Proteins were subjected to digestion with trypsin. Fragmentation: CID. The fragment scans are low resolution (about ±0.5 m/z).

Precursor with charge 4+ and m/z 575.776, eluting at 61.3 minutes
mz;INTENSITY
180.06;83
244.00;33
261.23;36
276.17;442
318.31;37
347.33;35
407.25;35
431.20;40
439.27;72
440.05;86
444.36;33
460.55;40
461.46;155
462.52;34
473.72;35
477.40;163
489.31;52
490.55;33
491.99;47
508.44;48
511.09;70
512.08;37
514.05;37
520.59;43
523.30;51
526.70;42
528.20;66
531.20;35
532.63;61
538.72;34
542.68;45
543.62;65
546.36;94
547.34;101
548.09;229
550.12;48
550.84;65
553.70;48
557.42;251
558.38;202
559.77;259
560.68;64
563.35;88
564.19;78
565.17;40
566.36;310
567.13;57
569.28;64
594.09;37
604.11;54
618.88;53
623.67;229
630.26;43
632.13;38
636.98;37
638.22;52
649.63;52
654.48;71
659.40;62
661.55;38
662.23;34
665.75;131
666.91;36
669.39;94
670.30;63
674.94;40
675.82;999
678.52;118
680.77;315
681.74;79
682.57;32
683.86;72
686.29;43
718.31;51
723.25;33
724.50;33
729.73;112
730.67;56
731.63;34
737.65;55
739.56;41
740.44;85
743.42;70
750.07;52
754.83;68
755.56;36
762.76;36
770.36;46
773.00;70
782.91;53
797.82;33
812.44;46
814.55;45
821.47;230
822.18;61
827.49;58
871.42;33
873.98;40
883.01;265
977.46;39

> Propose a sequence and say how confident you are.
IM(+15.99)GLDLPDGGHLTHGFMTDTR, 99%

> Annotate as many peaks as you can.
m/z 276.17: y2
m/z 770.36: y6
m/z 827.49: y7
m/z 477.40: y13^3
m/z 821.47: y15^2
m/z 548.09: y15^3
m/z 680.77: y19^3
m/z 261.23: b2
m/z 318.31: b3
m/z 546.36: b5
m/z 659.40: b6
m/z 871.42: b8
m/z 675.82: b19^3

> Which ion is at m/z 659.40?
Ion b6 is the peak at m/z 659.40: the first 6 residues (IMGLDL), charge 1+.